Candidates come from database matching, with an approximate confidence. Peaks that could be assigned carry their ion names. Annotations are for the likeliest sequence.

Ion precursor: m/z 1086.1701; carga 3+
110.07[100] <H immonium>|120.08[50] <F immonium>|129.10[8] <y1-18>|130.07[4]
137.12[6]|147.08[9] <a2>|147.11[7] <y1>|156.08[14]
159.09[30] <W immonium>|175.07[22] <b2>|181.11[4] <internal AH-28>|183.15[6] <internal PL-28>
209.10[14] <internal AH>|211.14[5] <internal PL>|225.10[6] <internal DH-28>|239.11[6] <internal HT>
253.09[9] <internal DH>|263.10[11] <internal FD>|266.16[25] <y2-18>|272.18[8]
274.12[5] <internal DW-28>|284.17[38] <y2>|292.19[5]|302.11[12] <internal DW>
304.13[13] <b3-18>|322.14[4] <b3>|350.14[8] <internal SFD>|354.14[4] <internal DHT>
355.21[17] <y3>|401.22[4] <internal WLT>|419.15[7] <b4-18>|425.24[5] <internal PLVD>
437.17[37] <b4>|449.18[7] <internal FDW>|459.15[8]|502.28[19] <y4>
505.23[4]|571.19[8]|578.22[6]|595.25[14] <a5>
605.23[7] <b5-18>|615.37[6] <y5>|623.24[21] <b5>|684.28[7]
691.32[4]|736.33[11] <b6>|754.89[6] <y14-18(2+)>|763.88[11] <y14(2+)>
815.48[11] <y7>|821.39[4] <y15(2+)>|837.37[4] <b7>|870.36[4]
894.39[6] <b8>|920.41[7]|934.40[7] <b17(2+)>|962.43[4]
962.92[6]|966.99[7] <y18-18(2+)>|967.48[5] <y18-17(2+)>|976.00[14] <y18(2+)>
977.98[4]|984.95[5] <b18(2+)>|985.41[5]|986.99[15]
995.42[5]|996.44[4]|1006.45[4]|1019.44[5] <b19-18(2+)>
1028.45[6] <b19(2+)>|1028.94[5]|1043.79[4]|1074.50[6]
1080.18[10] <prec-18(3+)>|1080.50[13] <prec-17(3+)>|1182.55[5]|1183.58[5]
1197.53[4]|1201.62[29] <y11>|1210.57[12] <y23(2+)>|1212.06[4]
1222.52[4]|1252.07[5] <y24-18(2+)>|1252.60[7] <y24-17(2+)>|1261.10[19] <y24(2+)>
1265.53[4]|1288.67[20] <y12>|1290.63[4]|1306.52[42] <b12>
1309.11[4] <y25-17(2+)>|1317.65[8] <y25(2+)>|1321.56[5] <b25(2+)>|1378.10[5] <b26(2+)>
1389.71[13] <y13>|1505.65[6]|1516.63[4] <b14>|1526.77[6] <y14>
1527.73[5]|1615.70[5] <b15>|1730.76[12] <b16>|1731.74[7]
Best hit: SSFDWLTGSSTDPLVDHTSPSSDSLLFAHK with a sodium ion in place of a proton (+21.982 Da); the site is not settled
Confidence: very likely
Species: Homo sapiens

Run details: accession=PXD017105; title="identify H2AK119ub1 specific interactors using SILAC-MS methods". The sample analysed here came from Homo sapiens. Sample details: strain: HEK293T; material: nuclear extract pull-down; extract: mononucleosome pull-down, in-gel digest; bait: H2AK119ub1 mononucleosome and unmodified H2A mononucleosome mixed. Proteins were digested with trypsin. Acquisition details: instrument Q Exactive, fragmentation HCD.